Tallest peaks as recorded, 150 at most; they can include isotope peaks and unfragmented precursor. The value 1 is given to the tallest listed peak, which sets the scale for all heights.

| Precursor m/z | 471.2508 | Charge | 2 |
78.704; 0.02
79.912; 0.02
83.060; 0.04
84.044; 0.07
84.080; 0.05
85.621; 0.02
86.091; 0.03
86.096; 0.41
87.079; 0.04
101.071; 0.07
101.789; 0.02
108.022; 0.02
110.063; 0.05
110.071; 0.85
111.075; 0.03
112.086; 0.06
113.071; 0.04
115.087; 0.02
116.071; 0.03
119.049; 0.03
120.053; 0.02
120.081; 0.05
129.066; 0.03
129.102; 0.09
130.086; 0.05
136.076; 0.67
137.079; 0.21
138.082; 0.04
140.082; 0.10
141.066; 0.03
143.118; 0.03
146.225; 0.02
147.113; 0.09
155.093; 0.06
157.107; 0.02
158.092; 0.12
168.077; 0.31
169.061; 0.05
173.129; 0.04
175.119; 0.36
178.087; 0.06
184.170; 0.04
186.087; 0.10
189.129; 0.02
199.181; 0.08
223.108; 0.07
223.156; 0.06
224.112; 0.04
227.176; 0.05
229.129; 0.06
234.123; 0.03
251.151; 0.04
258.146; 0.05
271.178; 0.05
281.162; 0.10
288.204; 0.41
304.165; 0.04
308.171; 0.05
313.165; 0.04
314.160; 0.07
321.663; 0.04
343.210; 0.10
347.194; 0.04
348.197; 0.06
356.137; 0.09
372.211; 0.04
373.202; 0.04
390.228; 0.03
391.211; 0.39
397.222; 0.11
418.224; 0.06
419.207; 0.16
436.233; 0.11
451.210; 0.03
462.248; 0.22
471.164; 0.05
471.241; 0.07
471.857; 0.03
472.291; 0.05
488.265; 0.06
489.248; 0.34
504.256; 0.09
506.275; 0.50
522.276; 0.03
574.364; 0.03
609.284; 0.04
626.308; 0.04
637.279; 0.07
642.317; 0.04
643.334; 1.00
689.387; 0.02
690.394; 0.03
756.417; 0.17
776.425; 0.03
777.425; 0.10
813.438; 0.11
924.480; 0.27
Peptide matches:
1. QGLHW[Dioxidation]LR (prob. 90%)
Mods: dioxidation on W5
Calculated mass: 940.4879 Da
Precursor error: -0.9 ppm
Matched intensity: 58%
Cleavages seen: 6 of 6
Neutral mass: 940.487 Da
Residues the ladder does not order: none
Identified fragments: 643.33 y4; 110.07 immonium H; 506.28 y3; 86.10 immonium L/I; 288.20 y2; 175.12 y1; 489.25 y3-NH3; 168.08 b2-H2O; 462.25 precursor-H2O^2; 756.42 y5; 419.21 b4-NH3; 158.09 a2; 436.23 b4; 813.44 y6; 281.16 b3-H2O; 186.09 b2; 356.14 int HW[Dioxidation]; 637.28 b5-NH3; 101.07 a1; 84.04 immonium Q-NH3; 112.09 immonium R-NH3; 418.22 b4-H2O; 223.16 int LH-CO; 488.27 y3-H2O; 169.06 b2-NH3; 308.17 int GLH; 271.18 a3; 626.31 y4-NH3; 251.15 int LH; 111.08 immonium H 13C; 157.11 y1-H2O

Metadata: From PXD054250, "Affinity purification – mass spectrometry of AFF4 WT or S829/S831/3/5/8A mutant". The material is from Homo sapiens. Conditions of this sample: strain: HEK293T; material: cells; treatment: insulin; dose: 100 nM; time: 30 min; extract: anti-FLAG immunoprecipitation. Cleaved with trypsin. MS/MS acquired on Orbitrap Fusion Lumos. Note that fragments of known charge are reported as if singly charged.